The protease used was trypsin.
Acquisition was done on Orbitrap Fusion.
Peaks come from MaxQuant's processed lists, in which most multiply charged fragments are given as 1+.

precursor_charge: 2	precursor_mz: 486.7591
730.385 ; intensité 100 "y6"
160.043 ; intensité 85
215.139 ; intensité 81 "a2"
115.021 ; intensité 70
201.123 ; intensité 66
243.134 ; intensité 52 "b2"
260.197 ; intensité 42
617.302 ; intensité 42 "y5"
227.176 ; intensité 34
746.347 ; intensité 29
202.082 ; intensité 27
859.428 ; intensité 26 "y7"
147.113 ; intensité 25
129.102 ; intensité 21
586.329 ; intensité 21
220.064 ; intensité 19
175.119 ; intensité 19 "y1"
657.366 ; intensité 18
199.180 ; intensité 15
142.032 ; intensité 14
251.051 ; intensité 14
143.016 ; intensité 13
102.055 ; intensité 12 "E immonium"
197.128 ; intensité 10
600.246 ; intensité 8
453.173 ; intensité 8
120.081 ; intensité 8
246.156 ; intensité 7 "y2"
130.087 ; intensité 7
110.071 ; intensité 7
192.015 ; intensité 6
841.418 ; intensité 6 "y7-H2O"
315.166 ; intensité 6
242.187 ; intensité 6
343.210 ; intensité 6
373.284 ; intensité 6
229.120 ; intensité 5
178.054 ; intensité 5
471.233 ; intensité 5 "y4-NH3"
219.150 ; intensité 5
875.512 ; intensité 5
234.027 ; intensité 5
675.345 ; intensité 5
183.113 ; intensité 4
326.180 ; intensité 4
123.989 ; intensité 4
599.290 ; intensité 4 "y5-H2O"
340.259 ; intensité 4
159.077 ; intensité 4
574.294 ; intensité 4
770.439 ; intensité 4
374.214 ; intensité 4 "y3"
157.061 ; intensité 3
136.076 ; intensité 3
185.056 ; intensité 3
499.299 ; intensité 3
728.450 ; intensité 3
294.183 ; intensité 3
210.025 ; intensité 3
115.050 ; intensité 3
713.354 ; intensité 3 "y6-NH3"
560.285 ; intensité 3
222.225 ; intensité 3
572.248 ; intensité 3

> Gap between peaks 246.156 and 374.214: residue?
They sit 128.058 apart, and that matches glutamine (Q) (residue mass 128.059).

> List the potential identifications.
LELENQAR (confidence 99%)

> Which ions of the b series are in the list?
b2.

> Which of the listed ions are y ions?
y1, y2, y3, y5, y6 and y7.